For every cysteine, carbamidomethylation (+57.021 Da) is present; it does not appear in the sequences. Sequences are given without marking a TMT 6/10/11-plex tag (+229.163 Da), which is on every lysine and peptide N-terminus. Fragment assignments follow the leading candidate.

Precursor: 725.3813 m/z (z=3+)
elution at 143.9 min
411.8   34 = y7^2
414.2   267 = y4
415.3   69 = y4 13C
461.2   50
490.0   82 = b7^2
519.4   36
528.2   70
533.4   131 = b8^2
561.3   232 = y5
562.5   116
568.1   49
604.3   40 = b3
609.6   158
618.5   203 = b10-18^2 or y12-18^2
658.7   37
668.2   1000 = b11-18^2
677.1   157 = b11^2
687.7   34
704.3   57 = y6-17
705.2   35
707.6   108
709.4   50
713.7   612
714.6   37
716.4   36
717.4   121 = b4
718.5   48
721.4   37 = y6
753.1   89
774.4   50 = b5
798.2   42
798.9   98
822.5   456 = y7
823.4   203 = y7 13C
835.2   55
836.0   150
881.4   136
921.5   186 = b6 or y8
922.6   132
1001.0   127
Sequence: FNIIGFGSSTVTCFPAAR
ID confidence: 99%
Molecular formula: C96[13C]4H153N24[15N]O27S | Theoretical neutral mass: 2173.1193 Da | Share of listed intensity explained: 59% | Protein match: Vault protein inter-alpha-trypsin domain (PAPYR_5583, A0ABQ8ULP1) | Species: Paratrimastix pyriformis | Observed mass: 2173.122 Da | Order not fixed by the main ion series: F1-I3, F6-G7, S9-V11, P15-R18

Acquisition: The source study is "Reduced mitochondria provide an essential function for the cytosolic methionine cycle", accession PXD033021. Biological source: Paratrimastix pyriformis. Sample conditions: material: cells; tmt channels: differential centrifugation subcellular fractions (LOPIT). Proteolytic enzyme: trypsin. Fragmentation by CID; spectra measured on Orbitrap Fusion. Fragments were measured at unit resolution, so match them within 0.5 m/z.